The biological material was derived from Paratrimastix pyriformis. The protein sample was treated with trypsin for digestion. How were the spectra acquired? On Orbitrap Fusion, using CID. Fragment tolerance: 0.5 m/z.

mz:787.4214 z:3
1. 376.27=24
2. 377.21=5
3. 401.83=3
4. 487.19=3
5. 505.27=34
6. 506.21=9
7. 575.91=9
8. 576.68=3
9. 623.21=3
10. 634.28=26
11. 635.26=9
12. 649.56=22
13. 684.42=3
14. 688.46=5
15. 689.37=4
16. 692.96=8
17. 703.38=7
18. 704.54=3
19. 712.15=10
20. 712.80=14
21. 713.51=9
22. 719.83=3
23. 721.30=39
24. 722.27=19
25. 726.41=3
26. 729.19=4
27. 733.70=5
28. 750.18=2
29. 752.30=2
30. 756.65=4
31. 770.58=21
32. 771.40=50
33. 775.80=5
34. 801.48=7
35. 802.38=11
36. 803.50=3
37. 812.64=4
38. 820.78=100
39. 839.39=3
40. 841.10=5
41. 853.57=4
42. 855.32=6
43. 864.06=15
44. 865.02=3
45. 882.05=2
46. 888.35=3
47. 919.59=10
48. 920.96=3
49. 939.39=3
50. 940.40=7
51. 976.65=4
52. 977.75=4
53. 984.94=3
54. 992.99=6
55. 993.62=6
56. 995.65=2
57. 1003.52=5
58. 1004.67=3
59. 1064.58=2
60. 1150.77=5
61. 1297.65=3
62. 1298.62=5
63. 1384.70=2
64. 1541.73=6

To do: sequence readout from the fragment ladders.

With a charge of 3+, the precursor at m/z 787.4214 amounts to 2359.242 Da as a neutral molecule.

We read the y series from the C-terminus, starting from water plus a proton (19.018):
y1 376.27: +357.25 = K(+229.16)
y2 505.27: +129.00 = E
y3 634.28: +129.01 = E
y4 721.30: +87.02 = S
y6 919.59: +198.29 = a gap (could be P + T, or V + V, in either order)
y7 976.65: +57.06 = G
From the final y ion to the whole peptide (MH+): 1383.60 = a gap, not read here

Take a proton (1.007) as the start and read the b series from the N-terminus:
b? 688.46: +687.45 = a gap (could be K(+229.16) + T, after taking off the terminal +229.16, in either order)
b? 801.48: +113.02 = L/I
b? 888.35: +86.87 = S
b? 1003.52: +115.17 = D
b? 1150.77: +147.25 = F
b? 1297.65: +146.88 = F
b? 1384.70: +87.05 = S

Combined: [687.45]LSDFFSG[198.29]SEEK[TMT6plex]. These steps give only the mass of each gap. Leu and Ile weigh the same, so both are written L.

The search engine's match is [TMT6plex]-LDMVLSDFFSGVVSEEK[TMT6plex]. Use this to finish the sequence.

687.45: [TMT6plex]-LDMV, 687.383 by calculation
198.29: VV, 198.137 by calculation
The whole peptide comes to 2359.239 Da, against 2359.242 measured.

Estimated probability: 0.99
Identified fragments: 376.27 y1; 377.21 y1 M+1; 505.27 y2; 506.21 y2 M+1; 575.91 b8(2+); 634.28 y3; 635.26 y3 M+1; 649.56 b9(2+); 688.46 b4; 692.96 b10(2+); 703.38 y4-18; 704.54 y4-18 M+1; 712.80 b11-18(2+) or b11-17(2+); 721.30 y4; 722.27 y4 M+1; 771.40 b12(2+); 801.48 b5; 802.38 y5-18; 820.78 b13(2+); 864.06 b14(2+); 888.35 b6; 919.59 y6; 976.65 y7; 992.99 b16(2+); 1003.52 b7; 1004.67 b7 M+1; 1150.77 b8; 1297.65 b9; 1384.70 b10